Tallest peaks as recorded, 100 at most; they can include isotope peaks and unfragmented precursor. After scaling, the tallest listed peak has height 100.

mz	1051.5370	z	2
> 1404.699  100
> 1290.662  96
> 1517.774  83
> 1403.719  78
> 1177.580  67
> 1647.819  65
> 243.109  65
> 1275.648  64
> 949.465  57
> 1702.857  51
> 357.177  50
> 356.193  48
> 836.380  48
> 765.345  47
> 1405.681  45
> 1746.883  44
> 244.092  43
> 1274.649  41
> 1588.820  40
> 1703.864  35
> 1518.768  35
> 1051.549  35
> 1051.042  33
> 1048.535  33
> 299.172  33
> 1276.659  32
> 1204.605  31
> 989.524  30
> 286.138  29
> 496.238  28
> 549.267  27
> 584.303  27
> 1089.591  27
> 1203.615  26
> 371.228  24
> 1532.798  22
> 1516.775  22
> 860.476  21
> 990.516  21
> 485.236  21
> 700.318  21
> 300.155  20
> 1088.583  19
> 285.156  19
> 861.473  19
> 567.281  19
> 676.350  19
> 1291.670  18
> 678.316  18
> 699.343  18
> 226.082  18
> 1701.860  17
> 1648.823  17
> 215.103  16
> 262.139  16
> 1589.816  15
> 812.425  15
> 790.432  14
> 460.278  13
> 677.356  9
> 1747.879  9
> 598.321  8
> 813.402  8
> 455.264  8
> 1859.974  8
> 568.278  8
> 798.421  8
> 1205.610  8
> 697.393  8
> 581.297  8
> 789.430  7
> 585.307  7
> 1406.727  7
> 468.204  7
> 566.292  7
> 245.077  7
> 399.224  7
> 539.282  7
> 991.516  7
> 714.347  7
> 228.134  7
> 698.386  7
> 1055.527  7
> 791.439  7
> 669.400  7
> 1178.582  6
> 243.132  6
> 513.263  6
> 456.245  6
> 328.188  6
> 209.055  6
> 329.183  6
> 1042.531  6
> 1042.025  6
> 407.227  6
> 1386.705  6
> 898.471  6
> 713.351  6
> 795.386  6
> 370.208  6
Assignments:
* 262.14 = y2+
* 549.27 = y5+
* 678.32 = y6+
* 765.35 = y7+
* 836.38 = y8+
* 949.47 = y9+
* 1048.54 = y10+
* 1177.58 = y11+
* 1290.66 = y12+
* 1532.80 = y14+
* 1647.82 = y15+
* 1746.88 = y16+
* 1859.97 = y17+
* 243.11 = b2+
* 356.19 = b3+
* 455.26 = b4+
* 699.34 = b6+
* 812.43 = b7+
* 1386.71 = y13-NH3+
* 226.08 = b2-NH3+
* 795.39 = b7-NH3+
* 328.19 = int. LVD
* 371.23 = int. VIAS
* 456.25 = int. QLVD
* 1178.58 = y11+ M+1
* 1291.67 = y12+ M+1
* 1648.82 = y15+ M+1
* 1747.88 = y16+ M+1
Call: NQLVDEIIEVIASEGMVDK 0.99
Modified residues: none
Elemental formula: C90H152N22O33S
Calculated monoisotopic mass: 2101.0613 Da
Mass error: -0.9 ppm
Neutral mass: 2101.059 Da
Order not shown by the fragments: N1-Q2, G15-V17, D18-K19

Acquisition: The sample comes from Methylocystis hydrogenophila. Enzymatic digestion was performed using trypsin. Spectrometer: Q Exactive.